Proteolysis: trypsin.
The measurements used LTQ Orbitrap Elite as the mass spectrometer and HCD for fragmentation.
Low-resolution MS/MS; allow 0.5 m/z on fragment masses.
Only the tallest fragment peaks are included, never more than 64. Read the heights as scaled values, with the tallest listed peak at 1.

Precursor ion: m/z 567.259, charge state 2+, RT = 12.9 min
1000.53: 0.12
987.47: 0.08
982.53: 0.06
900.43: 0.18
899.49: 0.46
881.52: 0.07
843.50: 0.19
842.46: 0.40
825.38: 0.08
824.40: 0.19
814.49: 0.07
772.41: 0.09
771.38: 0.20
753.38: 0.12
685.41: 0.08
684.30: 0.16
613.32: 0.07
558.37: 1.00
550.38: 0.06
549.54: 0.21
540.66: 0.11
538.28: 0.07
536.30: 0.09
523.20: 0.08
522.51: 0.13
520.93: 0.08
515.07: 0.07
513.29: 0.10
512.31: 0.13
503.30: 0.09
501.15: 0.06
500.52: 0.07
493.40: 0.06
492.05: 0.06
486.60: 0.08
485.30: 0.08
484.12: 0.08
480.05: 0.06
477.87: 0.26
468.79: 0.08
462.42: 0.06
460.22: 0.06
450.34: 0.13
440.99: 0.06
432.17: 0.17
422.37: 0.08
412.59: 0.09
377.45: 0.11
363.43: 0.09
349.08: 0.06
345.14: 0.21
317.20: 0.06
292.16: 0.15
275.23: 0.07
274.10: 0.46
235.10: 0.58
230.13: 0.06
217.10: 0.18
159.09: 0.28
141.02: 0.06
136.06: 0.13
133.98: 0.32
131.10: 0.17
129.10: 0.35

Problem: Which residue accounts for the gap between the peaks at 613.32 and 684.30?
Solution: Observed 70.98, residue mass 71.04, matched to alanine (A).

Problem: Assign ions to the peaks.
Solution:
ion	m/z
prec-H2O++	558.37
y2+	235.10
b9+	899.49
b2-H2O+ or y3-H2O+	274.10
y9+ or b8+	842.46
y1+	133.98
y4-H2O+	345.14
b7+	771.38
b8-H2O+ or y9-H2O+	824.40
y2-H2O+	217.10
b9+ isotope	900.43
y5-H2O+	432.17
b6+	684.30
y3+ or b2+	292.16
y5+ or b9++	450.34
imm(Y)	136.06
b4+	512.31
b7-H2O+	753.38
b10+	1000.53
b7+ isotope	772.41
y6-H2O+	503.30
y10-H2O+	987.47
b6+ isotope	685.41
b5+	613.32
b9-H2O+	881.52
a8+	814.49
b10-H2O+	982.53
b3+	349.08

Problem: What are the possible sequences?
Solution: {"KYGYTASAGTD": 0.99}